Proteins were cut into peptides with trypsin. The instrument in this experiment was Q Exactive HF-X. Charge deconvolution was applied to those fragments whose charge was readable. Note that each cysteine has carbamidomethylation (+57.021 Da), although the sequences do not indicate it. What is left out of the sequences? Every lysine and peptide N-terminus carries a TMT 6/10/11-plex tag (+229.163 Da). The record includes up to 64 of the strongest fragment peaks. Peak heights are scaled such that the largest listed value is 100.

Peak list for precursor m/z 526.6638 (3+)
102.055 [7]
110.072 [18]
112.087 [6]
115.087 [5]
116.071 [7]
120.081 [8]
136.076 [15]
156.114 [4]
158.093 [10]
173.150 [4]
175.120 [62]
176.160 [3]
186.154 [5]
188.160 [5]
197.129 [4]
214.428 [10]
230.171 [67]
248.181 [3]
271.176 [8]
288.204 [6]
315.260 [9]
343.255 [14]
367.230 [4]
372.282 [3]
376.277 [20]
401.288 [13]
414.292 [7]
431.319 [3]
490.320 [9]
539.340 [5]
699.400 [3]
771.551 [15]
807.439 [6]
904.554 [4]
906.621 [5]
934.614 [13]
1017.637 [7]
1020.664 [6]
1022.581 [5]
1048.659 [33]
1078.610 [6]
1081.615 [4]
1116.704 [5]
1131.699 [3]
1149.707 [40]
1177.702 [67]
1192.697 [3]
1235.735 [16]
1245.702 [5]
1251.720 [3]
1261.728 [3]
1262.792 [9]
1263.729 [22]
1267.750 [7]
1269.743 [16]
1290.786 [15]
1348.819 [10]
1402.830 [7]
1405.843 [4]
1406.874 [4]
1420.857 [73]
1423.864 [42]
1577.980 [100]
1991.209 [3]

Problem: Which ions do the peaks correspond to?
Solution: y1 at 175.120; y2 at 288.204; y3 at 401.288; y6 at 807.439; y8 at 1235.735; b1 at 343.255; b2 at 414.292; b3 at 771.551; b4 at 934.614; b5 at 1048.659; b6 at 1177.702; b7 at 1290.786; y1-NH3 at 158.093; y2-NH3 at 271.176; a1 at 315.260; a4 at 906.621; a5 at 1020.664; a6 at 1149.707; a7 at 1262.792; p at 1577.980; imm R-NH3 at 112.087; imm Y at 136.076; intact tag at 230.171

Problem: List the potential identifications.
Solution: LAKYNQ(deam)LLR
Chance of being right: 0.98